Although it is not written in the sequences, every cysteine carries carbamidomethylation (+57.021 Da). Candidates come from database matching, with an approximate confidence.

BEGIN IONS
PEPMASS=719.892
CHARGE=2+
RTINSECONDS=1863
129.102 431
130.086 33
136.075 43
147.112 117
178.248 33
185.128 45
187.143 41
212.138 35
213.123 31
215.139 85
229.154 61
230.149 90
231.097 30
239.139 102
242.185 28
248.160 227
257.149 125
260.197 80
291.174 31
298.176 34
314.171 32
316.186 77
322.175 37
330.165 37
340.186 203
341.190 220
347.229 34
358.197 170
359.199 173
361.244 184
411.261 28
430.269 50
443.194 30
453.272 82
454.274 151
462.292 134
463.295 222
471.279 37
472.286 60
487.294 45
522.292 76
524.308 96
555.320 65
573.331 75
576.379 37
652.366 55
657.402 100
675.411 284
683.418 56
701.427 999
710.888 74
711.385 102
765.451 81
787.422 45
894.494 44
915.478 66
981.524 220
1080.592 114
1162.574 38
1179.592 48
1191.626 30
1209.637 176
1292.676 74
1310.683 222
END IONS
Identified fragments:
147.112: y1
260.197: y2
361.244: y3
524.308: y4
652.366: y5
765.451: y6
894.494: y7
981.524: y8
1080.592: y9
1209.637: y10
1310.683: y11
230.149: b2
787.422: b7
915.478: b8
1179.592: b10
1292.676: b11
129.102: y1-H2O
130.086: y1-NH3
242.185: y2-H2O
1191.626: y10-H2O
212.138: b2-H2O
213.123: b2-NH3
710.888: p-H2O++
711.385: p-NH3++
330.165: int. TEV
136.075: imm(Y)
Assignment: KTEVSQ[Deamidated]LQYTLK (99%)
Modified residues: deamidation on Q6
Molecular formula: C64H107N15O22
Bonds covered: 11 of 11
Measured neutral mass: 1437.769 Da
Order taken from the database: none

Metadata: Sampled organism(s): Prevotella intermedia ATCC 25611 = DSM 20706. The sample: strain: ATCC 25611. Peptides were produced with trypsin as the protease. Instrument for these spectra: Orbitrap Fusion Lumos.